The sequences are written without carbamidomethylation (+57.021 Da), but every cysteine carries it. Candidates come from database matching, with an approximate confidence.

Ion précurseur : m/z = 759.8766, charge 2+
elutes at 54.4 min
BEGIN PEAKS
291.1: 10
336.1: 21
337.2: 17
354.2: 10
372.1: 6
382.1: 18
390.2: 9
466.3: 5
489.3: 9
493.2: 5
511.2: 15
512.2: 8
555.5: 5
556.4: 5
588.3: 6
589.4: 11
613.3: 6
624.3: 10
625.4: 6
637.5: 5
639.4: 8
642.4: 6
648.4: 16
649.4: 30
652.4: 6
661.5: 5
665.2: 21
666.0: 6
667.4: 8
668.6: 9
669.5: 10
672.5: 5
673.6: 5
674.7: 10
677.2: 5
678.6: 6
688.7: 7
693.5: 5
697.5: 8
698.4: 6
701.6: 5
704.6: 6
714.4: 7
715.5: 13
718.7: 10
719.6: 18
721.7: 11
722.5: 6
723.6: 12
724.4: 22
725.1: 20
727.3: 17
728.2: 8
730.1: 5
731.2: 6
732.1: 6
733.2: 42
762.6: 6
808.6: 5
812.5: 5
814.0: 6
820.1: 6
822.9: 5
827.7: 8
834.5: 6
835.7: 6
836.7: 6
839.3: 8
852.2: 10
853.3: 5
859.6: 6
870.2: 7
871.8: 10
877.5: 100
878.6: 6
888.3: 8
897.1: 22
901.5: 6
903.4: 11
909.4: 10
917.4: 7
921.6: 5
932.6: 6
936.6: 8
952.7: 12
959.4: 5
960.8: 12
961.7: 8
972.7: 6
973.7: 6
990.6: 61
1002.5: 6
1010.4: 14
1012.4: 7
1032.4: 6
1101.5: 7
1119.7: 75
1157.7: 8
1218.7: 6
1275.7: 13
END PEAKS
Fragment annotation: [(291.1, "y3+"), (390.2, "y4+"), (489.3, "y5+"), (511.2, "b5-H2O+"), (624.3, "b6-H2O+"), (642.4, "b6+"), (649.4, "y6+"), (877.5, "y8+"), (878.6, "y8+ M+1"), (990.6, "y9+"), (1002.5, "a9+"), (1012.4, "b9-H2O+"), (1119.7, "y10+"), (1218.7, "y11+"), (1275.7, "y12+")]
Top candidate: ENGVEIDLCVVGSK, 99%
Formula: C63H107N17O24S
Calculated mass: 1517.7396 Da
Mass error: -0.6 ppm
Share of listed intensity explained: 32%
Cleavages seen: 9 of 13
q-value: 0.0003
Order taken from the database: E1-N2, D7-L8, G12-K14

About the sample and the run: The digesting enzyme was trypsin. Expect fragment mass errors of up to 0.5 m/z.